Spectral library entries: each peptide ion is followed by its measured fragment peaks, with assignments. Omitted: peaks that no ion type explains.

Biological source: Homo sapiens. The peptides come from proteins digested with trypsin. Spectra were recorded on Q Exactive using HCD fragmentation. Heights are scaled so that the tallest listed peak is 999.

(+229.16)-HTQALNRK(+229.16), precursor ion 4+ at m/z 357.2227
184.118: 241 <b1++> | 225.637: 100 <b2-H2O++> | 230.170: 999 <whole tag>
298.671: 60 <b3++> | 323.713: 49 <y3++> | 339.234: 165 <a1>
352.719: 66 <prec-H2O++++> | 367.229: 366 <b1> | 376.276: 191 <y1>
380.255: 110 <y4++> | 415.773: 318 <y5++> | 450.267: 78 <b2-H2O>
468.277: 62 <b2> | 471.290: 226 <y6-NH3++> | 479.803: 156 <y6++>
629.396: 78 <y3-NH3>
Posterior probability: 99%

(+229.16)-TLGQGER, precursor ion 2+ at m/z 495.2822
158.092: 359 <y1-NH3> | 175.119: 999 <y1> | 230.170: 979 <whole tag>
303.223: 101 <a1> | 331.218: 295 <b1> | 344.157: 90 <y3-NH3>
444.302: 162 <b2> | 486.277: 102 <prec-H2O++> | 486.774: 134 <prec-NH3++>
501.323: 338 <b3> | 529.237: 53 <y5-NH3> | 546.263: 137 <y5>
601.386: 86 <a4> | 629.383: 229 <b4> | 659.347: 200 <y6>
686.406: 308 <b5> | 787.451: 105 <a6> | 798.414: 53 <b6-NH3>
815.445: 170 <b6>
Posterior probability: 98%

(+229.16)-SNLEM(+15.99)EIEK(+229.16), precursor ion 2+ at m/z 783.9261
230.170: 399 <whole tag> | 289.207: 27 <a1> | 317.203: 128 <b1>
376.275: 213 <y1> | 431.244: 115 <b2> | 505.317: 87 <y2>
516.335: 35 <a3> | 544.330: 131 <b3> | 618.401: 40 <y3>
645.376: 92 <a4> | 673.369: 149 <b4> | 751.928: 999 <prec-CH4SO++>
756.408: 51 <b5-CH4SO> | 830.484: 51 <y5-CH4SO> | 885.453: 82 <b6-CH4SO>
959.528: 34 <y6-CH4SO> | 998.535: 40 <b7-CH4SO> | 1127.578: 52 <b8-CH4SO>
Posterior probability: 99%

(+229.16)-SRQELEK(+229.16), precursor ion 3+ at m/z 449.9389
230.170: 999 <whole tag> | 237.155: 251 <b2++> | 292.671: 138 <b3-NH3++>
317.202: 114 <b1> | 365.705: 335 <b4++> | 376.275: 867 <y1>
456.276: 321 <b2-NH3> | 473.302: 172 <b2> | 486.771: 139 <b6++>
487.307: 240 <y2-H2O> | 505.318: 748 <y2> | 584.335: 324 <b3-NH3>
618.403: 286 <y3> | 713.377: 325 <b4-NH3> | 826.458: 93 <b5-NH3>
Posterior probability: 99%

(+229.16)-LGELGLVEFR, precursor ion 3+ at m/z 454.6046
120.081: 89 <imm F> | 143.118: 89 <LG-CO internal> | 158.093: 143 <y1-NH3>
171.113: 36 <LG internal> | 175.119: 267 <y1> | 201.124: 42 <VE-CO internal>
229.118: 73 <VE internal> | 230.170: 189 <whole tag> | 305.161: 158 <y2-NH3>
315.259: 101 <a1> | 322.188: 589 <y2> | 343.254: 142 <b1>
372.281: 19 <a2> | 400.276: 264 <b2> | 433.220: 43 <y3-H2O>
434.203: 27 <y3-NH3> | 451.230: 342 <y3> | 501.324: 376 <a3>
529.319: 999 <b3> | 533.272: 24 <y4-NH3> | 550.299: 434 <y4>
614.408: 69 <a4> | 642.403: 200 <b4> | 663.383: 77 <y5>
671.429: 45 <a5> | 681.413: 33 <b5-H2O> | 699.424: 560 <b5>
720.404: 186 <y6> | 784.513: 71 <a6> | 812.509: 62 <b6>
Posterior probability: 99%